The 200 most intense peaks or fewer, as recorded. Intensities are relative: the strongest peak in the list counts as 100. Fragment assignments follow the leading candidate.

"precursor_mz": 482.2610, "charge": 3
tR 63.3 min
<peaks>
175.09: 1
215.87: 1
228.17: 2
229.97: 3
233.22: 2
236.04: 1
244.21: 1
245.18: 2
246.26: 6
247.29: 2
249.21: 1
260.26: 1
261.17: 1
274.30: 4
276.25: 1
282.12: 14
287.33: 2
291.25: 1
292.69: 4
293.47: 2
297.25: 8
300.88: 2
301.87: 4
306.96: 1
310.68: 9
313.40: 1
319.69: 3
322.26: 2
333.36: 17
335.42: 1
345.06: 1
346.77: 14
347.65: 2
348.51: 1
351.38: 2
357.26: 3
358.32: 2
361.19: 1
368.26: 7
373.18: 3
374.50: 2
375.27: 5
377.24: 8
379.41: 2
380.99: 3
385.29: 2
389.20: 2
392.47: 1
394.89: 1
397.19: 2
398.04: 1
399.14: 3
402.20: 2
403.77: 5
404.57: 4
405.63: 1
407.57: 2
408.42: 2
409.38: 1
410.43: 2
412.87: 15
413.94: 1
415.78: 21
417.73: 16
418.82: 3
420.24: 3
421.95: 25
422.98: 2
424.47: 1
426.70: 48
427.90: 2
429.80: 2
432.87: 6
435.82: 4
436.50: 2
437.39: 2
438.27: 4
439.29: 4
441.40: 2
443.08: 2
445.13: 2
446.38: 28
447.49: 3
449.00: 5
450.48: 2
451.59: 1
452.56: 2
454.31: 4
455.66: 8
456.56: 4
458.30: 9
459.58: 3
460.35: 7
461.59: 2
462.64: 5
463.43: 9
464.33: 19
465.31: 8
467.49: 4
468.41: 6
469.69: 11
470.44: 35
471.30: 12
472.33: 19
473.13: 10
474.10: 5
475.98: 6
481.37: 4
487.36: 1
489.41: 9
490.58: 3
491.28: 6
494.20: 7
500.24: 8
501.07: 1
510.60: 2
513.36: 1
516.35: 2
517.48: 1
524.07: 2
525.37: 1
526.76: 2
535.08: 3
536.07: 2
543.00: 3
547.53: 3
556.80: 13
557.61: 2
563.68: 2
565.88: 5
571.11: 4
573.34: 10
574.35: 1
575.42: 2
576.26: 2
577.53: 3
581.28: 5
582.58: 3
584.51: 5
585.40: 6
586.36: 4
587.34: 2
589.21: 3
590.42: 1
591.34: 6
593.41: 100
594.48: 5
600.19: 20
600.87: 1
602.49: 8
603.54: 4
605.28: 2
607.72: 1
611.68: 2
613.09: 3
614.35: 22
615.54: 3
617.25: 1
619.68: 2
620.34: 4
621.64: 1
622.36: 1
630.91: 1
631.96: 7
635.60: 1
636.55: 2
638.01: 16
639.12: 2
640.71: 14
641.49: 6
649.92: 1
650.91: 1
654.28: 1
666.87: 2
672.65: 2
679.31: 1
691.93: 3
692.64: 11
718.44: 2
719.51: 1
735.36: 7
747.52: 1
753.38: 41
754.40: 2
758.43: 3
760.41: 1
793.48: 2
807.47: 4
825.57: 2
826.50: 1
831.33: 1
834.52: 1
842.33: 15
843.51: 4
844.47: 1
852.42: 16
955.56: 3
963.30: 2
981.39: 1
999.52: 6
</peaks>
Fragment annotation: 246.26 y2, 333.36 y3, 446.38 y4, 593.41 y5, 692.64 y6, 346.77 y6++, 807.47 y7, 282.12 b3, 379.41 b4, 494.20 b5, 581.28 b6, 753.38 b8, 377.24 b8++, 852.42 b9, 426.70 b9++, 999.52 b10, 500.24 b10++, 556.80 b11++, 600.19 b12++, 573.34 y11-H2O++, 310.68 b7-H2O++, 417.73 b9-H2O++, 447.49 y4 isotope, 594.48 y5 isotope, 754.40 b8 isotope
Putative peptide: PALPDSGDVFISVK, secure, 99%
Chemical formula: C66H105N15O21
Theoretical neutral mass: 1443.7609 Da
Mass error: +0.2 ppm
Share of listed intensity explained: 38%
Residues the ladder does not order: P1-L3, V13-K14

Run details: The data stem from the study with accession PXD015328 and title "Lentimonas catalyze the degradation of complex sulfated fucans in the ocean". Experimental condition: organism: Lentimonas sp; material: cells; extract: soluble proteins, in-gel tryptic digest. The proteins were cleaved with trypsin. Acquired on LTQ Orbitrap with CID. Expect fragment mass errors of up to 0.5 m/z.